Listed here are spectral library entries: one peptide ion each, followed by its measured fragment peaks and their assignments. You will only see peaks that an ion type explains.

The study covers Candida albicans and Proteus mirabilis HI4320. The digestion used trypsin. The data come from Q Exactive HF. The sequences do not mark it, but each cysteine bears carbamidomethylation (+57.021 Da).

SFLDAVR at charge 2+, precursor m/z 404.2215
• 120.081 -- 42.7 imm F
• 158.092 -- 5.2 y1-NH3
• 175.119 -- 26.5 y1
• 187.071 -- 6.2 internal DA
• 207.113 -- 100.0 a2
• 229.118 -- 9.2 internal LD
• 235.108 -- 7.7 b2
• 257.161 -- 6.5 y2-NH3
• 300.155 -- 9.5 internal LDA
• 328.196 -- 3.9 y3-NH3
• 345.224 -- 33.9 y3
• 460.250 -- 27.4 y4
• 573.331 -- 30.3 y5
How sure: 98%

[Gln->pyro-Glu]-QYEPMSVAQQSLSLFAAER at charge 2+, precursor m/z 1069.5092
• 120.081 -- 41.8 imm F
• 175.119 -- 54.1 y1
• 201.106 -- 22.8 internal PM-CO
• 227.103 -- 51.4 internal EP
• 229.099 -- 24.9 internal PM
• 247.108 -- 11.2 a2
• 275.103 -- 8.8 b2
• 287.135 -- 6.2 y2-NH3
• 298.122 -- 100.0 internal PMS-H2O
• 304.162 -- 17.2 y2
• 316.132 -- 37.2 internal PMS
• 375.199 -- 24.8 y3
• 404.147 -- 14.3 b3
• 415.199 -- 10.3 internal PMSV
• 446.236 -- 30.6 y4
• 486.238 -- 7.2 internal PMSVA
• 501.198 -- 75.3 b4
• 593.306 -- 33.3 y5
• 632.236 -- 14.0 b5
• 701.257 -- 12.8 b6-H2O
• 706.390 -- 14.7 y6
• 793.419 -- 37.3 y7
• 800.322 -- 8.1 b7-H2O
• 906.504 -- 16.8 y8
• 993.536 -- 40.7 y9
• 1104.573 -- 7.8 y10-NH3
• 1121.596 -- 32.0 y10
• 1232.627 -- 8.8 y11-NH3
• 1249.655 -- 28.8 y11
• 1320.692 -- 75.7 y12
• 1419.757 -- 16.7 y13
• 1506.792 -- 20.4 y14
How sure: 90%

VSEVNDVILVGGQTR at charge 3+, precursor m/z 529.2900
• 158.092 -- 6.9 y1-NH3
• 159.112 -- 7.6 a2
• 175.118 -- 24.5 y1
• 187.107 -- 7.4 b2
• 214.117 -- 5.7 internal VGG
• 243.109 -- 7.8 internal GGQ
• 259.140 -- 9.7 y2-NH3
• 298.138 -- 9.1 b3-H2O
• 316.151 -- 12.4 b3
• 329.146 -- 26.7 internal VND
• 415.218 -- 6.5 b4
• 442.227 -- 8.0 internal NDVI
• 461.248 -- 14.0 y4
• 512.230 -- 5.3 b5-NH3
• 518.269 -- 100.0 y5
• 617.336 -- 55.1 y6
• 644.286 -- 12.6 b6
• 730.424 -- 25.5 y7
• 843.498 -- 8.2 y8
How sure: 99%